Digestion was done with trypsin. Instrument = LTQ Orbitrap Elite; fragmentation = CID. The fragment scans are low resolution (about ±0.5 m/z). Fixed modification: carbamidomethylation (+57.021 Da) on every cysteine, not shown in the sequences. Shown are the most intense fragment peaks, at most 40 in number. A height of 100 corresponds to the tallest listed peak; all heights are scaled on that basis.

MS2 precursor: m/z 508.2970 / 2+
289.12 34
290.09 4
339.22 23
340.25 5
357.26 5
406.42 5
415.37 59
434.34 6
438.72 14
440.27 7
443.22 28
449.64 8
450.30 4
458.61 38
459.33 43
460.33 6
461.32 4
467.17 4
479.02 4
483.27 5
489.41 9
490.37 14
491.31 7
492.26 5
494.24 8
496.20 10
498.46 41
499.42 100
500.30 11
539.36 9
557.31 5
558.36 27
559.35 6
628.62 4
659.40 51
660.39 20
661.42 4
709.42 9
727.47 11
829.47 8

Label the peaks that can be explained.
289.12 [y3] | 459.33 [y4] | 558.36 [y5] | 659.40 [y6] | 829.47 [y7] | 415.37 [y7++] | 458.61 [y8++] | 357.26 [b3] | 557.31 [b5] | 727.47 [b6] | 339.22 [b3-H2O] | 440.27 [b4-H2O] | 539.36 [b5-H2O] | 709.42 [b6-H2O] | 499.42 [p-H2O++] | 460.33 [y4 isotope] | 559.35 [y5 isotope] | 660.39 [y6 isotope]

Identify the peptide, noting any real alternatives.
* VSK(+42.01)TVK(+42.01)GGR (fairly confident, 90%)

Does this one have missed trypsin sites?
Missed sites: 0.

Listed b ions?
b3, b5 and b6.

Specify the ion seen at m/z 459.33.
The annotation at m/z 459.33 is y4, which stands for the last 4 residues (KGGR), charge 1+.